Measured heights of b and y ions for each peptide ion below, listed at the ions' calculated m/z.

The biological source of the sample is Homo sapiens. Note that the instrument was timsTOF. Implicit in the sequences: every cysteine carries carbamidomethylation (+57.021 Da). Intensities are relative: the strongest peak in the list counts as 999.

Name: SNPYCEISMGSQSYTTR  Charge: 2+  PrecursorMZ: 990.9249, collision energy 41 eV
377.214 892 y3+
462.198 999 b4+
540.278 920 y4+
622.229 592 b5+
751.272 400 b6+
864.356 500 b7+
899.422 264 y8+
1030.462 949 y9+
1082.428 264 b9+
1117.494 207 y10+
1230.578 193 y11+
1359.621 657 y12+
1519.652 342 y13+

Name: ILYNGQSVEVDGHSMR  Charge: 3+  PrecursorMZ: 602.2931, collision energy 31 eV
227.175 404 b2+
306.159 545 y2+
393.191 248 y3+
465.709 999 y8++
504.282 191 b4+
515.243 772 y9++
558.759 460 y10++
587.272 460 y5+
622.788 588 y11++
651.299 255 y12++
702.299 935 y6+
801.367 269 y7+
875.462 305 b8+
930.410 432 y8+
1029.478 545 y9+
1103.573 213 b10+
1116.510 298 y10+
1301.590 446 y12+

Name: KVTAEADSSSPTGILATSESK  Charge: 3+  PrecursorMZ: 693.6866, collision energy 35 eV
400.255 785 b4+
551.267 914 y5+
552.301 888 y11++
622.304 478 y6+
735.388 555 y7+
815.420 316 b17++
848.472 563 y8+
889.426 598 b9+
905.494 751 y9+
976.458 427 b10+
1006.542 410 y10+
1103.594 999 y11+
1231.580 410 b13+

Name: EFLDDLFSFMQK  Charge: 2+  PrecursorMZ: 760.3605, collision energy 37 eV
275.171 266 y2+
277.118 999 b2+
390.202 240 b3+
406.212 555 y3+
505.229 170 b4+
553.280 337 y4+
620.256 289 b5+
640.312 655 y5+
733.340 222 b6+
787.381 348 y6+
900.465 377 y7+
967.441 270 b8+
1015.492 300 y8+
1114.509 96 b9+
1130.519 533 y9+
1243.603 229 y10+
1245.550 170 b10+

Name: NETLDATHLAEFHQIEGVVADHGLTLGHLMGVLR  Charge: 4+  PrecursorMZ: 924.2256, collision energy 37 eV
244.093 264 b2+
288.203 285 y2+
345.140 581 b3+
387.271 560 y3+
413.242 206 y7++
498.295 523 y9++
548.818 550 y10++
575.333 592 y5+
633.871 375 y12++
644.289 254 b6+
688.417 402 y6+
702.401 428 y13++
740.347 539 b13++
804.376 428 b14++
825.476 444 y7+
844.967 275 y16++
860.918 238 b15++
882.395 380 b8+
882.498 354 y8+
894.501 608 y17++
923.012 497 y18++
925.439 999 b16++
953.950 386 b17++
987.533 460 y19++
995.582 407 y9+
1003.484 428 b18++
1044.075 391 y20++
1096.630 507 y10+
1108.104 333 y21++
1176.634 365 y22++
1195.559 275 b11+
1266.735 597 y12+